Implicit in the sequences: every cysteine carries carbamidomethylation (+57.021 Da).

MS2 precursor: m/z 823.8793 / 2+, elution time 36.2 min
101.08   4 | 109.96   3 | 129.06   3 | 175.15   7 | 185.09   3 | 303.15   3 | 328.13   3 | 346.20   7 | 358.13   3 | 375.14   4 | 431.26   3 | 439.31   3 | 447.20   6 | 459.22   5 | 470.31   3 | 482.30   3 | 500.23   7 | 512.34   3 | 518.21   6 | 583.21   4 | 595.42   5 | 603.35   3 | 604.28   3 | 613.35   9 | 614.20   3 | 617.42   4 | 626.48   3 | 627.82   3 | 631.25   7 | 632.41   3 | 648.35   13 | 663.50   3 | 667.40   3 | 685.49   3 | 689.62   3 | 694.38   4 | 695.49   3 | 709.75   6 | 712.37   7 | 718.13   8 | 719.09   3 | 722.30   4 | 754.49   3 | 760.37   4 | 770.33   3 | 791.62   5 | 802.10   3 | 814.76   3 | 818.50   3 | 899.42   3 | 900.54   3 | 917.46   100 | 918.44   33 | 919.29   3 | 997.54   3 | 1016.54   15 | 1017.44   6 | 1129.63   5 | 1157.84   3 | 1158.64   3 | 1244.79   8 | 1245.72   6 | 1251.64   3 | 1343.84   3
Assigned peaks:
  175.15 y1 +R
  648.35 y6
  917.46 y9 +PGD
  459.22 y9 2+
  1016.54 y10 +V
  1129.63 y11 +L
  518.21 b5
  358.13 y3-NH3
  899.42 y9-H2O
  500.23 b5-H2O
  613.35 b6-H2O
  712.37 b7-H2O
  603.35 a6
  614.20 b6-H2O isotope
  918.44 y9 isotope
  1017.44 y10 isotope
Peptide call: ATTEDLVPGDSGEAER - 0.99
PTMs: none
Theoretical neutral mass: 1645.7431 Da
Mass error: +0.6 ppm
Matched intensity: 56%
Cleavages seen: 5 of 15
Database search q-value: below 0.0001
Species: Toxoplasma gondii
Order taken from the database: A1-D5, P8-D10, S11-E15

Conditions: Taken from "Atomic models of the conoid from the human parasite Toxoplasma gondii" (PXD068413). Species sampled: Toxoplasma gondii. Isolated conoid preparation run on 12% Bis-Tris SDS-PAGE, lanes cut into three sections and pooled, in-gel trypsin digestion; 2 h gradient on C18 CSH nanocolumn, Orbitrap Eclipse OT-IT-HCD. For digestion, trypsin was used. Mass spectrometer: Orbitrap Eclipse. Low-resolution MS/MS; allow 0.5 m/z on fragment masses.